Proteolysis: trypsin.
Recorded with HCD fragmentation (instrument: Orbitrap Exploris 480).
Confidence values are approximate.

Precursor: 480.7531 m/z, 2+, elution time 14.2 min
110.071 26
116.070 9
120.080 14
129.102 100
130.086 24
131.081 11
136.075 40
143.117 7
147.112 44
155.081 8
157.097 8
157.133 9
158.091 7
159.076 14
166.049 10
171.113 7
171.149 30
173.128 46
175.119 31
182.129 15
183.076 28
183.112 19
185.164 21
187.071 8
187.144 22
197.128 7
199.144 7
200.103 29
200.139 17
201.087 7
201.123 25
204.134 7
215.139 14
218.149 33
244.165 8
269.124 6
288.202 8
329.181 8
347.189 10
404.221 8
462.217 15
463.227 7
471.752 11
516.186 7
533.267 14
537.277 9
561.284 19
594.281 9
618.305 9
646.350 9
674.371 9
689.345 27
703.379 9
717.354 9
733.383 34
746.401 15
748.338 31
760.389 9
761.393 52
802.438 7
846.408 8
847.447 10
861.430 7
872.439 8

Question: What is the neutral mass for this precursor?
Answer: The m/z less the proton mass (1.00728), all multiplied by 2, is 959.492 Da.

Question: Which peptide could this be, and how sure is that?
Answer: AQSIVDEAK
P(correct): 99%
Lower-ranked matches: none

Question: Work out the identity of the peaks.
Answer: y1 +K = 147.112, y2 +A = 218.149, y3 +E = 347.189, y4 +D = 462.217, y5 +V = 561.284, y6 +I = 674.371, y7 +S = 761.393, b2 +AQ = 200.103, y1-H2O = 129.102, y1-NH3 = 130.086, y2-H2O = 200.139, y2-NH3 = 201.123, y3-H2O = 329.181, y8-NH3 = 872.439, b2-NH3 = 183.076, b3-H2O = 269.124, p-H2O^2+ = 471.752

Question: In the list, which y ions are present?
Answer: y1, y2, y3, y4, y5, y6 and y7.

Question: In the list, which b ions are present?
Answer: b2.

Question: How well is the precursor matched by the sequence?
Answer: Theoretical m/z 480.7535; mass error -0.8 ppm.

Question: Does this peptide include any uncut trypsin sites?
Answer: Zero.